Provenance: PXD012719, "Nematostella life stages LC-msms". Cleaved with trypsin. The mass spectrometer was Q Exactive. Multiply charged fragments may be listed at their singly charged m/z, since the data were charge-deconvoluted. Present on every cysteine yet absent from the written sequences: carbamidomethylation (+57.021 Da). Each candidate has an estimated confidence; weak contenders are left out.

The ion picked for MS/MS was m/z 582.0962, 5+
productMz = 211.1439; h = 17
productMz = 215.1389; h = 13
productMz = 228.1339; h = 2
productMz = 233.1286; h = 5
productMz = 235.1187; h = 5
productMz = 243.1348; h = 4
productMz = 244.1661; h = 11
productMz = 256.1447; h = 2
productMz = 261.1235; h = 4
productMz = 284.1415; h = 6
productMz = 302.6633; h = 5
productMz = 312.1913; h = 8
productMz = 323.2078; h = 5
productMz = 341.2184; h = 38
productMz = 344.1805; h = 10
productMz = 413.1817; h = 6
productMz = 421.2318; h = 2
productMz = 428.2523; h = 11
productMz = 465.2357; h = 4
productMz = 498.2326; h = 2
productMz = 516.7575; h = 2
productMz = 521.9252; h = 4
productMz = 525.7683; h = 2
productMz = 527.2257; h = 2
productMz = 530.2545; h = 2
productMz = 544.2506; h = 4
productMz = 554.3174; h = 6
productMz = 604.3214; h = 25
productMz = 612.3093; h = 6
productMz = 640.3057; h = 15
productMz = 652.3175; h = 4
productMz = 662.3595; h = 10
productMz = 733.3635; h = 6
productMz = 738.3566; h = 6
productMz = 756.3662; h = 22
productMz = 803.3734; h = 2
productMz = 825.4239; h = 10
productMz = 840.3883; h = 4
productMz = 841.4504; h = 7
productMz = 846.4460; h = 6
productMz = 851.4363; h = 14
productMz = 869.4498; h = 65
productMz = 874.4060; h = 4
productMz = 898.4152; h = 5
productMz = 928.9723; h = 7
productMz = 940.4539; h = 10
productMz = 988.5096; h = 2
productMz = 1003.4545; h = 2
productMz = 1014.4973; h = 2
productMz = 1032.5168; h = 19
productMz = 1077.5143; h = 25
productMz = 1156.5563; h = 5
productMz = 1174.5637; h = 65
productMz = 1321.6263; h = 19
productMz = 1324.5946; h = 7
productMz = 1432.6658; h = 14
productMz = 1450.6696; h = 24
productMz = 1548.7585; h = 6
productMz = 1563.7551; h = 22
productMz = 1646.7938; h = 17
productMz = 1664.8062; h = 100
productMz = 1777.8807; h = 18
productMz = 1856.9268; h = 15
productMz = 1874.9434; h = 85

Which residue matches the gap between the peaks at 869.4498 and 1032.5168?
Gap: 163.0670 | Match: tyrosine (Y) | Residue mass: 163.0633

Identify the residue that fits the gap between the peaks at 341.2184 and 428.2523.
A gap of 87.0339 fits serine (S), residue mass 87.0320.

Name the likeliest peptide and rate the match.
{"KTPWEGGLYPITLEFPHDYPHSPPK": "very strong, 99%"}

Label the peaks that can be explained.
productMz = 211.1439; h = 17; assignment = internal PI
productMz = 215.1389; h = 13; assignment = internal IT
productMz = 228.1339; h = 2; assignment = internal GGL
productMz = 233.1286; h = 5; assignment = internal YP-CO
productMz = 235.1187; h = 5; assignment = internal PH
productMz = 243.1348; h = 4; assignment = internal LE
productMz = 244.1661; h = 11; assignment = y2
productMz = 256.1447; h = 2; assignment = internal PW-CO
productMz = 261.1235; h = 4; assignment = internal YP
productMz = 284.1415; h = 6; assignment = internal PW
productMz = 302.6633; h = 5; assignment = none
productMz = 312.1913; h = 8; assignment = internal PIT
productMz = 323.2078; h = 5; assignment = y3-H2O
productMz = 341.2184; h = 38; assignment = y3
productMz = 344.1805; h = 10; assignment = internal TLE
productMz = 413.1817; h = 6; assignment = internal PWE
productMz = 421.2318; h = 2; assignment = none
productMz = 428.2523; h = 11; assignment = y4
productMz = 465.2357; h = 4; assignment = none
productMz = 498.2326; h = 2; assignment = none
productMz = 516.7575; h = 2; assignment = b9²⁺
productMz = 521.9252; h = 4; assignment = y13³⁺
productMz = 525.7683; h = 2; assignment = none
productMz = 527.2257; h = 2; assignment = internal PWEGG
productMz = 530.2545; h = 2; assignment = y9-H2O²⁺
productMz = 544.2506; h = 4; assignment = none
productMz = 554.3174; h = 6; assignment = internal PITLE
productMz = 604.3214; h = 25; assignment = none
productMz = 612.3093; h = 6; assignment = none
productMz = 640.3057; h = 15; assignment = internal PWEGGL
productMz = 652.3175; h = 4; assignment = y11-H2O²⁺
productMz = 662.3595; h = 10; assignment = y6
productMz = 733.3635; h = 6; assignment = none
productMz = 738.3566; h = 6; assignment = b7-H2O
productMz = 756.3662; h = 22; assignment = b7
productMz = 803.3734; h = 2; assignment = none
productMz = 825.4239; h = 10; assignment = y7
productMz = 840.3883; h = 4; assignment = none
productMz = 841.4504; h = 7; assignment = a8
productMz = 846.4460; h = 6; assignment = none
productMz = 851.4363; h = 14; assignment = b8-H2O
productMz = 869.4498; h = 65; assignment = b8
productMz = 874.4060; h = 4; assignment = none
productMz = 898.4152; h = 5; assignment = none
productMz = 928.9723; h = 7; assignment = y16-H2O²⁺
productMz = 940.4539; h = 10; assignment = y8
productMz = 988.5096; h = 2; assignment = none
productMz = 1003.4545; h = 2; assignment = none
productMz = 1014.4973; h = 2; assignment = b9-H2O
productMz = 1032.5168; h = 19; assignment = b9
productMz = 1077.5143; h = 25; assignment = y9
productMz = 1156.5563; h = 5; assignment = y10-H2O
productMz = 1174.5637; h = 65; assignment = y10
productMz = 1321.6263; h = 19; assignment = y11
productMz = 1324.5946; h = 7; assignment = none
productMz = 1432.6658; h = 14; assignment = y12-H2O
productMz = 1450.6696; h = 24; assignment = y12
productMz = 1548.7585; h = 6; assignment = none
productMz = 1563.7551; h = 22; assignment = y13
productMz = 1646.7938; h = 17; assignment = y14-H2O
productMz = 1664.8062; h = 100; assignment = y14
productMz = 1777.8807; h = 18; assignment = y15
productMz = 1856.9268; h = 15; assignment = y16-H2O
productMz = 1874.9434; h = 85; assignment = y16

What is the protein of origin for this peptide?
UBC core domain-containing protein (NEMVEDRAFT_v1g85975, A7RLE1), residues 54 to 78.

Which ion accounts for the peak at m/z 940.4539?
Identity of m/z 940.4539: y8 - the last 8 residues (DYPHSPPK), charge 1+.

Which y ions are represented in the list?
y2, y3, y4, y6, y7, y8, y9, y10, y11, y12, y13, y14, y15 and y16.

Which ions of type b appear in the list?
b7, b8 and b9.